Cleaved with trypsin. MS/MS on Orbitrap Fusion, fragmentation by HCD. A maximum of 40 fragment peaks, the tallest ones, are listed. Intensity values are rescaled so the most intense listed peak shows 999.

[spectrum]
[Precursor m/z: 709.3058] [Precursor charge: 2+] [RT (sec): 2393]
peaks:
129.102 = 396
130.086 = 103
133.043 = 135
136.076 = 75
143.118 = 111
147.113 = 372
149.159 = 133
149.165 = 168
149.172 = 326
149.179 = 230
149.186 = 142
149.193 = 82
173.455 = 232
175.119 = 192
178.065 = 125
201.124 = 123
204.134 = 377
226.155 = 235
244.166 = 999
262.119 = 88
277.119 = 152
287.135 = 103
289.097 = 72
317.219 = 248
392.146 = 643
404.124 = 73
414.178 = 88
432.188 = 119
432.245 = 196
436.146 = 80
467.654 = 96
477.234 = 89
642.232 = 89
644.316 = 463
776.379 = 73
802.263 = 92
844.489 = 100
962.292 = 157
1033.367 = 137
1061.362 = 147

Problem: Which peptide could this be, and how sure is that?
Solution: C[+57.0215]QDTHC[+57.0215]C[+57.0215]VLPK
P(correct): 99%

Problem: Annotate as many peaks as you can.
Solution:
y1-18 129.102
y1-17 130.086
a1 133.043
y1 147.113
y2-18 226.155
y2 244.166
b2 289.097
b3 404.124
b5 642.232
y6 776.379
b6 802.263
b7 962.292
a8 1033.367
b8 1061.362